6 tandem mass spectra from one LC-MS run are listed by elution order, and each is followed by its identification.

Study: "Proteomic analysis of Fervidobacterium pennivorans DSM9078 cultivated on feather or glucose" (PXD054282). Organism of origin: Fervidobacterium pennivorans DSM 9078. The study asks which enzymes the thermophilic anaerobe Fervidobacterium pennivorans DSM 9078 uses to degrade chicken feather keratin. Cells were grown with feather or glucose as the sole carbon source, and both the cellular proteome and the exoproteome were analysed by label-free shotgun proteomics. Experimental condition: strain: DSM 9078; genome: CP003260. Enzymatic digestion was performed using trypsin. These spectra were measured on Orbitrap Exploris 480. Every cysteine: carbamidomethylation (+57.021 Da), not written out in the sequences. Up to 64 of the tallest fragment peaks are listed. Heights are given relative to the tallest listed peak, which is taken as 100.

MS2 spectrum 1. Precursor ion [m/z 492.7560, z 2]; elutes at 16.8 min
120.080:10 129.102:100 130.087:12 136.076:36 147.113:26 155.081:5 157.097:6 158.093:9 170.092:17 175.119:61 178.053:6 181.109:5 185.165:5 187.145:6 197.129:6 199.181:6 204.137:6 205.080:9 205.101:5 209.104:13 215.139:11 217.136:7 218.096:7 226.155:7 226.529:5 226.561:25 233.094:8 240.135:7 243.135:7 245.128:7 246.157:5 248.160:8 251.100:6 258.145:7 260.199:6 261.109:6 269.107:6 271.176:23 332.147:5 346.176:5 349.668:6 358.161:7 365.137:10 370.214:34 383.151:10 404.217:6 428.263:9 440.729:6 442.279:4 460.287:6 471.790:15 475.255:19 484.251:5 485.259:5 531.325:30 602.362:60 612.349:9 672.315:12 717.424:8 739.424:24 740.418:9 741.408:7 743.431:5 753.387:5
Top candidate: NMHAAVVSR - 0.99
Mods: none | Mass error: +0.4 ppm | Source protein: Type II secretory pathway, ATPase PulE/Tfp pilus assembly pathway, ATPase PilB (Ferpe_0377, H9UAH4)
Assigned peaks: y1-NH3 at 158.093, y1 at 175.119, a2 at 218.096, y2-NH3 at 245.128, b3-H2O at 365.137, y7++ at 370.214, b3 at 383.151, y4-H2O at 442.279, y4 at 460.287, y5 at 531.325, y6 at 602.362, y7 at 739.424

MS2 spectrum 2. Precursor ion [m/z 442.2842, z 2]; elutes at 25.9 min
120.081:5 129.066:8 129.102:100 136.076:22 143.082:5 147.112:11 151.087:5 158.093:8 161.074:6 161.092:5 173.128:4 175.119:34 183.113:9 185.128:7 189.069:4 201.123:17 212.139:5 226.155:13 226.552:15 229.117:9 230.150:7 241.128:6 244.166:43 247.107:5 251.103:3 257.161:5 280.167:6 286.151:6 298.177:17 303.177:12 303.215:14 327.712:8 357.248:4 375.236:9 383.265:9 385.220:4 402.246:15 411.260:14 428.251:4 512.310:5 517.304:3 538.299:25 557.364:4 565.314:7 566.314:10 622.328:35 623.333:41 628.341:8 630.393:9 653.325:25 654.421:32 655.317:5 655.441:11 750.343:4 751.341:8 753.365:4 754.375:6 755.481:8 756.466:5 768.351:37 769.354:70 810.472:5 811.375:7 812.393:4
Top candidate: KTPSLLPK - 0.90
Mods: none | Mass error: -0.0 ppm | Source protein: DAK2 domain fusion protein YloV (Ferpe_0055, H9U9M4)
Assigned peaks: y1-H2O at 129.102, y1 at 147.112, b2-H2O at 212.139, y2-H2O at 226.155, b2 at 230.150, y2 at 244.166, y6++ at 327.712, y3 at 357.248, y5 at 557.364, y6 at 654.421

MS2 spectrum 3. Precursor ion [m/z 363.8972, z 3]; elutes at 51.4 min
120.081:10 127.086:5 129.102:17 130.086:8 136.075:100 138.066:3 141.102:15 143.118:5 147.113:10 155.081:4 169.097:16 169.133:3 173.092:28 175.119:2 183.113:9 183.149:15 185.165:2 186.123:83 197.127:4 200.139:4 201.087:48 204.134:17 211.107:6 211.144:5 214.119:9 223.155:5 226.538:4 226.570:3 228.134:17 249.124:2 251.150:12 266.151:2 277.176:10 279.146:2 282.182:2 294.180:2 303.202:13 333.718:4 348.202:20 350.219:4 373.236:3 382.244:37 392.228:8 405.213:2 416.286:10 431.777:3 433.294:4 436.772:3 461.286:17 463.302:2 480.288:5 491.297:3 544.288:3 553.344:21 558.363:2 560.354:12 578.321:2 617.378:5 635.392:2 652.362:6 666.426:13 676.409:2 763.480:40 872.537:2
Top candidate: INVPLHIVGK - 0.99
Mods: none | Mass error: -0.8 ppm | Source protein: Large ribosomal subunit protein bL25 (rplY, H9UBV0)
Assigned peaks: y1-H2O at 129.102, y1-NH3 at 130.086, y1 at 147.113, y2-H2O at 186.123, a2 at 200.139, y2 at 204.134, b2-NH3 at 211.107, b2 at 228.134, y5++ at 277.176, y3 at 303.202, y6++ at 333.718, internal-PLH at 348.202, internal-HIV at 350.219, y7++ at 382.244, y4 at 416.286, y8++ at 431.777, internal-PLHI at 461.286, internal-LHIV at 463.302, y9-NH3++ at 480.288, y5 at 553.344, internal-PLHIV at 560.354, internal-PLHIVG at 617.378, y6 at 666.426, y7 at 763.480

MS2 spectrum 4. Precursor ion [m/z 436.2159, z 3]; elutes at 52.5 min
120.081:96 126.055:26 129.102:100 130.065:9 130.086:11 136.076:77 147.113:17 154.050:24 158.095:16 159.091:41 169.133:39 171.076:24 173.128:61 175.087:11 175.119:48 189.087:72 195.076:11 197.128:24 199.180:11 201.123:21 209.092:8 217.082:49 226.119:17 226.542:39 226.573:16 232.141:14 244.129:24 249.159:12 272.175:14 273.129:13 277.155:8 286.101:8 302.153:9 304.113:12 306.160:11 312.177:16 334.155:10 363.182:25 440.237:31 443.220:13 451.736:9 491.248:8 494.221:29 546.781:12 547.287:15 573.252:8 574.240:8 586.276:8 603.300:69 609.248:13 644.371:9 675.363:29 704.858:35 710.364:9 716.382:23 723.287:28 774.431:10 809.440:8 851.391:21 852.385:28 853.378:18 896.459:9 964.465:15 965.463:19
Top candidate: QEFWIYQHR - 0.99
Mods: none | Mass error: +0.3 ppm | Source protein: Teichoic acid biosynthesis protein (Ferpe_2051, H9UF04)
Assigned peaks: Imm-F at 120.081, Imm-Y at 136.076, y1-NH3 at 158.095, Imm-W at 159.091, y1 at 175.119, y4++ at 302.153, y2 at 312.177, y3 at 440.237, y6-NH3++ at 443.220, y6++ at 451.736, y4-NH3 at 586.276, y4 at 603.300, y5 at 716.382

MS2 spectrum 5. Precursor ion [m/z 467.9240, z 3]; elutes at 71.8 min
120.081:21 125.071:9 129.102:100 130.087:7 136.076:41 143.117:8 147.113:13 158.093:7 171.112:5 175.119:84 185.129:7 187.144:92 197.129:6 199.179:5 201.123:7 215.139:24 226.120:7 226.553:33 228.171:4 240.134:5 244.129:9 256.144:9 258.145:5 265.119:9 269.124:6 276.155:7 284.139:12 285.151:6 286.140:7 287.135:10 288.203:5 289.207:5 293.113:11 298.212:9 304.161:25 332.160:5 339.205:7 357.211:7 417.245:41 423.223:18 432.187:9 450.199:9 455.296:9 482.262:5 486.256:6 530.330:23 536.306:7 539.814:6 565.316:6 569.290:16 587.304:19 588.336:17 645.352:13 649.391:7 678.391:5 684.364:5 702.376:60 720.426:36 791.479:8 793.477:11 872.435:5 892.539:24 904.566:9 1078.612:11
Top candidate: DKIETIGDLLER - 0.99
Mods: none | Mass error: -0.7 ppm | Source protein: DNA-directed RNA polymerase subunit alpha (rpoA, H9UD69)
Assigned peaks: y1-NH3 at 158.093, y1 at 175.119, b2-H2O at 226.120, b2 at 244.129, b5-H2O++ at 285.151, internal-IGD at 286.140, y2-NH3 at 287.135, y2 at 304.161, b3-H2O at 339.205, b3 at 357.211, y3 at 417.245, b4 at 486.256, y4 at 530.330, b5-H2O at 569.290, b5 at 587.304, y5 at 645.352, y6-H2O at 684.364, y6 at 702.376, b8 at 872.435

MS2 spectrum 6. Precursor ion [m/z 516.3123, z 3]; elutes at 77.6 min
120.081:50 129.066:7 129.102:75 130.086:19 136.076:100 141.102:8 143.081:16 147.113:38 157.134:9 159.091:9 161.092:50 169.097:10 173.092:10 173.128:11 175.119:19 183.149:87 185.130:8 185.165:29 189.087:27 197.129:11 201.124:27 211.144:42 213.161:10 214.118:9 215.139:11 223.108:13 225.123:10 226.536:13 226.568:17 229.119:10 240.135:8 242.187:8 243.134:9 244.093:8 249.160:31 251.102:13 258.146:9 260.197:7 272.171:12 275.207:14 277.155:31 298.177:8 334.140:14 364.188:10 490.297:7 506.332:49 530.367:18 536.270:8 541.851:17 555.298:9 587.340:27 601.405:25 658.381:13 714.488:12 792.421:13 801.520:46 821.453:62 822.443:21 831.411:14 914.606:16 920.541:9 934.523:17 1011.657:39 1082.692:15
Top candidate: TSYLAPLSLAAALKK - 0.99
Mods: none | Mass error: +1.3 ppm | Source protein: L-aspartate dehydrogenase (nadX, H9UE52)
Assigned peaks: y1-H2O at 129.102, y1-NH3 at 130.086, Imm-Y at 136.076, y1 at 147.113, a2 at 161.092, b2 at 189.087, internal-AAA at 214.118, y2 at 275.207, internal-PLS at 298.177, b3-H2O at 334.140, internal-SYL at 364.188, y10++ at 506.332, y5 at 530.367, b5 at 536.270, y11++ at 541.851, y6 at 601.405, y7 at 714.488, y8 at 801.520, y9 at 914.606, y10 at 1011.657, y11 at 1082.692